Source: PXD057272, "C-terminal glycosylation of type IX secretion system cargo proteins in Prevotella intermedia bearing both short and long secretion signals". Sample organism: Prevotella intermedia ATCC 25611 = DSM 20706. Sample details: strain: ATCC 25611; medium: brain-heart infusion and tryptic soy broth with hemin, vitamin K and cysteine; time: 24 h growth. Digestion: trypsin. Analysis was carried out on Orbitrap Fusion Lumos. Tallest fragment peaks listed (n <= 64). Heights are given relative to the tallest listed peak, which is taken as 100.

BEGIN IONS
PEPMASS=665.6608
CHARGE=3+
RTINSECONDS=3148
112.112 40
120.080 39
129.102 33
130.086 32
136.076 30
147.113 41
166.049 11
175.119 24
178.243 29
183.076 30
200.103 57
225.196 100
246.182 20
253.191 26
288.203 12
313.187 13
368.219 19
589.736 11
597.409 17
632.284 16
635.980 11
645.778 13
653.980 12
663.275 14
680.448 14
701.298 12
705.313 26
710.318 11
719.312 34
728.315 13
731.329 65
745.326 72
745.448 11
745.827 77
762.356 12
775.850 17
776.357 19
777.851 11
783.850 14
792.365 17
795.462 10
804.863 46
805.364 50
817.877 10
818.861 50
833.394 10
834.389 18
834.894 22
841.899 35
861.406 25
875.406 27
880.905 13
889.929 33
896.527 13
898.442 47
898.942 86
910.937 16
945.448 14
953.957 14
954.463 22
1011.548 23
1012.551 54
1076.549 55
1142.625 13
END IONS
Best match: AQLVYNQPFFNEFLVK with a calcium ion in place of two protons (+37.947 Da); the site is not settled - 40%
Fragment annotation:
imm F: 120.080
y1-H2O: 129.102
y1-NH3: 130.086
imm Y: 136.076
y1: 147.113
b2-NH3: 183.076
b2: 200.103
y2: 246.182
b3: 313.187
y12-NH3++: 783.850
y12++: 792.365
y13-NH3++: 833.394
y13++: 841.899
y14-NH3++: 889.929
y14++: 898.442
y14++ M+1: 898.942
y15-NH3++: 953.957
y15-NH3++ M+1: 954.463